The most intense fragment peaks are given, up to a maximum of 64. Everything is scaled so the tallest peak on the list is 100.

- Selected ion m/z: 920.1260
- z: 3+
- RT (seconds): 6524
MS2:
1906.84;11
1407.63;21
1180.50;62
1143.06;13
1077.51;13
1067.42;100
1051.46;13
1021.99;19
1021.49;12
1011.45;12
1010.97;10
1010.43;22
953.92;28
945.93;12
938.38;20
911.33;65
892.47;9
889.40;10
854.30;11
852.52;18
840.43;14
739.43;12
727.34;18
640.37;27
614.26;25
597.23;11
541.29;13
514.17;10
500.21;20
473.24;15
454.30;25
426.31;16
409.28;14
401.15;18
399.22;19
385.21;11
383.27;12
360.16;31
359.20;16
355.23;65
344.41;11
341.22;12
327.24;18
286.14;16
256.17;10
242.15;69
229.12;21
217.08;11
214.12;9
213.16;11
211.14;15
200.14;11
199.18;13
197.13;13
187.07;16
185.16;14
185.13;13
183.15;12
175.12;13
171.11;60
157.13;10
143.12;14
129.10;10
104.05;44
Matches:
1. VAALVGEVLPDGMVNIIGVGSC[+305.0682]PSR (confidence 0.90)
Molecular formula: C116H196N32O39S3
Matched intensity: 73%
Protein match: Cell division protein FtsA (ftsA, P0ABH2)
Position in protein: 20-44
Measured neutral mass: 2757.356 Da
Residues the ladder does not order: V1-A2, G6-E7, P10-V14, N15-I16, G18-V19, S21-C22, P23-S24
Peak identities: 104.05 Imm-M | 143.12 a2 | 157.13 int(AL-28) | 171.11 b2 | 175.12 y1 | 183.15 int(LP-28) | 185.13 int(AL) | 185.16 int(LV-28) | 187.07 int(GE) | 211.14 int(LP) | 213.16 int(LV) | 214.12 int(VN) | 229.12 int(EV) | 242.15 b3 | 256.17 int(AAL) | 286.14 int(VGE) | 327.24 a4 | 341.22 int(NII) | 355.23 b4 | 359.20 y3 | 383.27 int(IIGV) | 385.21 int(VGEV) | 399.22 int(LVGE) | 401.15 int(PDGM) | 426.31 a5 | 454.30 b5 | 500.21 int(PDGMV) | 614.26 int(PDGMVN) | 640.37 b7 | 739.43 b8 | 852.52 b9 | 854.30 y5 | 911.33 y6 | 953.92 y16(2+) | 1067.42 y8 | 1180.50 y9 | 1407.63 y11 | 1906.84 y16

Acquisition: Experimental condition: material: cell-free expression reaction (PURE system); time: 16 h at 37 °C; extract: tryptic digest. Proteins were proteolysed with trypsin. Acquisition instrument: Q Exactive.